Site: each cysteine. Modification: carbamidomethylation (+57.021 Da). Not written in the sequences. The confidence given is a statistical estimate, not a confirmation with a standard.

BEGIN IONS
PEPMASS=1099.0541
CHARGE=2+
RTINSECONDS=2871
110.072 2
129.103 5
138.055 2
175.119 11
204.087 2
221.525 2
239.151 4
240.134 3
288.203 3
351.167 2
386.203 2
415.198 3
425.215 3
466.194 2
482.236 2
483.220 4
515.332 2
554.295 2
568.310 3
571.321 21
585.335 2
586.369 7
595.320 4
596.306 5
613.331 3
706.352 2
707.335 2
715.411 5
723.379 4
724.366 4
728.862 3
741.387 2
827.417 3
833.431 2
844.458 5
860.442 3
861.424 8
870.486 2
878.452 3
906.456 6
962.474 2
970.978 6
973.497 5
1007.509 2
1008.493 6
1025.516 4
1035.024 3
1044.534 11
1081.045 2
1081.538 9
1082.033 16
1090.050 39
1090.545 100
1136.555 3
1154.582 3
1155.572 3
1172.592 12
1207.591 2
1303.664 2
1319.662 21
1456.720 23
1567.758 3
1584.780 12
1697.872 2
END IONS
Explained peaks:
H immonium 110.072
y1 175.119
b2-H2O 239.151
b2-NH3 240.134
y2 288.203
b3 386.203
b4-H2O 482.236
b4-NH3 483.220
y4 515.332
a5 585.335
y5 586.369
b5-H2O 595.320
b5-NH3 596.306
b5 613.331
y6 715.411
b6-H2O 723.379
b6-NH3 724.366
y12^2+ 728.862
b6 741.387
y7 844.458
b7-H2O 860.442
b7-NH3 861.424
b7 878.452
y15^2+ 906.456
y16^2+ 970.978
y8 973.497
b8-H2O 1007.509
b8-NH3 1008.493
b8 1025.516
y17^2+ 1035.024
y9 1044.534
precursor-H2O^2+ 1090.050
precursor-NH3^2+ 1090.545
b9-NH3 1136.555
y10-H2O 1154.582
y10-NH3 1155.572
y10 1172.592
b10-NH3 1207.591
y11 1319.662
y12 1456.720
y13-NH3 1567.758
y13 1584.780
y14 1697.872
Hits:
1. QKENIQHFQAEEEANLLR (near certain, 99%)
PTMs: none; Chemical formula: C94H149N29O32; Monoisotopic mass: 2196.0923 Da; Error: +0.6 ppm; Bonds covered: 16 of 17; Protein match: Serine/threonine-protein kinase TAO1 (TAOK1, Q7L7X3)

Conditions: The biological source of the sample is Homo sapiens. Experimental condition: material: kidney tissue; method: LC-MS/MS, Q Exactive HF. Cleavage enzyme: trypsin. Fragmentation used: HCD.